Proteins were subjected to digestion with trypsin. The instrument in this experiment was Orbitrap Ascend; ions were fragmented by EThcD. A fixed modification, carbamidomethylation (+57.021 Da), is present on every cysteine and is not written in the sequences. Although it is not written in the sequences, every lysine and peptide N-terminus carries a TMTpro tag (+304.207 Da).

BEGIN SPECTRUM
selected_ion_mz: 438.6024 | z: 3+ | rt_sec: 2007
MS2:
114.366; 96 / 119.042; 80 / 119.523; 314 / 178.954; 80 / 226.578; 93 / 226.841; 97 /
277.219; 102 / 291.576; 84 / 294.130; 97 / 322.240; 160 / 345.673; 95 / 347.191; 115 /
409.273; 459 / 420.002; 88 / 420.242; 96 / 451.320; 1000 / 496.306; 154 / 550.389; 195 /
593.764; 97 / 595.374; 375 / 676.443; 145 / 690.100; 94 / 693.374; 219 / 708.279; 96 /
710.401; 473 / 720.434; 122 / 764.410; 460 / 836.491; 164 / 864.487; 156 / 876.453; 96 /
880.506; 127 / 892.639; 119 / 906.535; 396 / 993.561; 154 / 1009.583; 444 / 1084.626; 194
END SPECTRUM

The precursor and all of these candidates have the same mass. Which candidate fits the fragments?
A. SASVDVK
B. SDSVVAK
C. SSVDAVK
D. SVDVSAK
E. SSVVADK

Chosen: C (SSVDAVK). Ion matches (b, y, c and z): 6 for A, 6 for B, 11 for C, 4 for D and 7 for E.

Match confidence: secure, 99%
Peak assignments: 409.273 -> c1, 451.320 -> y1, 496.306 -> c2, 550.389 -> y2, 595.374 -> c3, 693.374 -> b4, 710.401 -> c4, 720.434 -> z4, 764.410 -> b5, 880.506 -> c6, 906.535 -> z6